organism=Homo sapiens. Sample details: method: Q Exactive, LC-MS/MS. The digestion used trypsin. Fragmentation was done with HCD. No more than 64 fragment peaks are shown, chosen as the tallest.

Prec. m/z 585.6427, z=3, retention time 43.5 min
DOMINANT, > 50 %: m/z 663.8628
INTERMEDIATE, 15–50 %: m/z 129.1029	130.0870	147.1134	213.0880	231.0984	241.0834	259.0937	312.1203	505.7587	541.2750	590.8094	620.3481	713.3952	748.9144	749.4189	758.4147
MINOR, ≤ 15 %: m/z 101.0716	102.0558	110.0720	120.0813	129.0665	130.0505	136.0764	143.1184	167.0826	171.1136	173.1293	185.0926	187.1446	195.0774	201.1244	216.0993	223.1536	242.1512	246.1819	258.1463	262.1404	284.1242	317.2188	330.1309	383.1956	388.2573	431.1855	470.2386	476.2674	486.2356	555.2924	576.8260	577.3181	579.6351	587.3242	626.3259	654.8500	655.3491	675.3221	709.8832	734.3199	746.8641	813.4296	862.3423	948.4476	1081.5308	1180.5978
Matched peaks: y1 +K (147.1134); y2 +V (246.1819); y3 +A (317.2188); y4 +A (388.2573); y10++ (576.8260); y11++ +S (620.3481); y12++ +S (663.8628); y13++ +V (713.3952); y14++ +A (748.9144); y15++ +E (813.4296); b2 +EE (259.0937); b3 +A (330.1309); y1-H2O (129.1029); y1-NH3 (130.0870); y7-NH3++ (383.1956); y12-H2O++ (654.8500); y12-NH3++ (655.3491); b2-H2O (241.0834); b3-H2O (312.1203); b12-H2O++ (675.3221); b14-NH3++ (746.8641); a1 (102.0558); a2 (231.0984); precursor-H2O+++ (579.6351); internal-AV-CO (143.1184); internal-AV (171.1136); internal-SL-CO (173.1293); internal-SL (201.1244); internal-AAV (242.1512); internal-AVS (258.1463); imm. Q (101.0716); imm. H (110.0720); y14++ 13C (749.4189)
Assignment: EEAVSSLRTQHEAAVK
Conf.: 99%
Modified residues: none; Chemical formula: C73H123N23O27; Theoretical neutral mass: 1753.8959 Da; From protein: Centrosomal protein of 131 kDa (CEP131, Q9UPN4); Position in protein: 1048-1063; Organism: Homo sapiens; Measured neutral mass: 1753.906 Da